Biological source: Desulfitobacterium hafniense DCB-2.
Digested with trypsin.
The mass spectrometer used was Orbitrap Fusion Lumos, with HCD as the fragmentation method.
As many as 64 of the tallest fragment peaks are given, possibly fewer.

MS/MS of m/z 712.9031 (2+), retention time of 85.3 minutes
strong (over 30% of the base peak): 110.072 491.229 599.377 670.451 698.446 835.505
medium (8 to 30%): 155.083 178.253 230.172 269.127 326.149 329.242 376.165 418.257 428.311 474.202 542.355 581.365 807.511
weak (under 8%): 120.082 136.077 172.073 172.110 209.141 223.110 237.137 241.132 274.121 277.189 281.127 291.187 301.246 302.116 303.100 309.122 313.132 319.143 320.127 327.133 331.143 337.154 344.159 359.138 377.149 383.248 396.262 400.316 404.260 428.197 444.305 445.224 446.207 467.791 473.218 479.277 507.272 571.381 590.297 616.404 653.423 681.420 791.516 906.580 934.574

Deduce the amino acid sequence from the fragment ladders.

With m/z 712.9031 and charge 2+, the precursor has a neutral mass of 1423.792 Da.

y ladder, read from the C-terminal end, beginning with water plus a proton (19.018):
y2 223.110: +204.092 = a gap consistent with F + G
y3 337.154: +114.044 = N
y5 491.229: +154.075 = a gap consistent with G + P
y6 590.297: +99.068 = V
Gap between the last y ion and the whole peptide (MH+): 834.50 = a stretch that the mass alone does not identify

b series, read from the N-terminus, starting from a proton (1.007):
b1 329.242: +328.235 = V with the terminal +229.16
b2 428.311: +99.069 = V
b3 542.355: +114.044 = N
b4 599.377: +57.022 = G
b5 698.446: +99.069 = V
b6 835.505: +137.059 = H
b7 934.574: +99.069 = V

Result: (+229.16)-VVNGVHV<gap 154.075>N<gap 204.092>, incomplete where a mass is shown.

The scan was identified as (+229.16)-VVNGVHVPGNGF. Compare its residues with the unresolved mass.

PG weighs 154.074, for the gap of 154.075.
GF weighs 204.090, for the gap of 204.092.
Whole peptide: calculated 1423.777 Da, measured 1423.792.

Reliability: 99%
Identified fragments:
  698.45 b5
  835.51 b6
  599.38 b4
  670.45 a5
  110.07 imm(H)
  491.23 y5
  807.51 a6
  418.26 b6 2+
  269.13 internal PGN
  329.24 b1
  474.20 y5-NH3
  326.15 internal PGNG
  428.31 b2
  155.08 internal PG
  230.17 tag ion
  542.36 b3
  376.17 y4-H2O
  581.37 b4-H2O
  934.57 b7
  301.25 a1
  172.07 internal NG
  906.58 a7
  320.13 y3-NH3
  319.14 y3-H2O
  223.11 y2
  571.38 a4
  337.15 y3
  400.32 a2
  209.14 internal VH-CO
  120.08 imm(F)
  377.15 y4-NH3
  590.30 y6
  237.14 internal VH
  467.79 b7 2+
  681.42 b5-NH3